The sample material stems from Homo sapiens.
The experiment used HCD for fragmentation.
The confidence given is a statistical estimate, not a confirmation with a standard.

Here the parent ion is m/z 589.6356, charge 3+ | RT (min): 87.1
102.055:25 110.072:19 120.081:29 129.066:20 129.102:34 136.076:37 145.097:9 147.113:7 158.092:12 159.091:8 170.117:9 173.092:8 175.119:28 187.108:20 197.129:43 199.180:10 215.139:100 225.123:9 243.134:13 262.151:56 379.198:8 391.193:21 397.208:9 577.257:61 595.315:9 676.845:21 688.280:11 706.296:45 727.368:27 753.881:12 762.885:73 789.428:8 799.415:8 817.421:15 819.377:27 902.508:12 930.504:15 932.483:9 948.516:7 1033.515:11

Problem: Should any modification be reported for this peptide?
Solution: Modifications to report: none.

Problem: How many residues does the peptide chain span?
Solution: Residue count: 15.

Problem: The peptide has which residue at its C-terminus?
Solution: Arginine (R)

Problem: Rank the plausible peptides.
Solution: EIATYRTLLEGEESR, 99%

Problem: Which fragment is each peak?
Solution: y1 (175.119), y2 (262.151), y3 (391.193), y5 (577.257), y6 (706.296), y7 (819.377), y9 (1033.515), y10^2+ (595.315), y11^2+ (676.845), y12^2+ (727.368), y13^2+ (762.885), b2 (243.134), b8 (948.516), y1-17 (158.092), y13-18^2+ (753.881), b2-18 (225.123), b4-18 (397.208), b7-18 (817.421), b8-18 (930.504), a1 (102.055), a2 (215.139), int. AT-28 (145.097), int. AT (173.092), immonium Y (136.076)